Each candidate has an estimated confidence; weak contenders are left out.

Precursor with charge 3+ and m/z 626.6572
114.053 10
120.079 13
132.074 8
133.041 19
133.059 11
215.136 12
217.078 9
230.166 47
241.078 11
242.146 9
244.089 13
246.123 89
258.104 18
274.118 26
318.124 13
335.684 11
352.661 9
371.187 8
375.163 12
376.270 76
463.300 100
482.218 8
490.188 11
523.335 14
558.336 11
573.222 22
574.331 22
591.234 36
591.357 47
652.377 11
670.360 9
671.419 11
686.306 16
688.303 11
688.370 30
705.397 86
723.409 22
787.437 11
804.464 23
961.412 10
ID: C(+57.02)ITDTLQELVNQSK(+229.16), 0.99
Formula: C76[13C]4H137N20[15N]O28S | Monoisotopic mass: 1876.9767 Da | Mass error: -14.3 ppm | Share of listed intensity explained: 80% | Protein match: Nuclear pore complex protein Nup155 (Nup155, Q99P88) | Position in protein: 974-987 | Species: Mus musculus | Stretches of unproven order: C1-I2, L6-E8
Peak labels:
ion	m/z
y1	376.27
y2	463.30
y3	591.36
y4	705.40
y5	804.46
b2	274.12
b3	375.16
b4	490.19
b5	591.23
b8	961.41
y3-17	574.33
y4-17	688.37
y5-17	787.44
b5-18	573.22
b6-18	686.31
a1	133.04
a2	246.12
int. IT	215.14
int. TD	217.08
int. LQ	242.15
int. QE	258.10
int. TDT	318.12
int. LQE	371.19
tag ion	230.17

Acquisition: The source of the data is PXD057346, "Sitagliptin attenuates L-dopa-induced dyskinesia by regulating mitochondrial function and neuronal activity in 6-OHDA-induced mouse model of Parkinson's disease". Taxonomy: Mus musculus. Recorded for this sample: run type: fraction series; material: striatum; mixed conditions: vehicle + L-dopa and sitagliptin + L-dopa; fraction: fraction 01. The digestion used trypsin. The mass spectrometer used was Orbitrap Exploris 240, with HCD as the fragmentation method.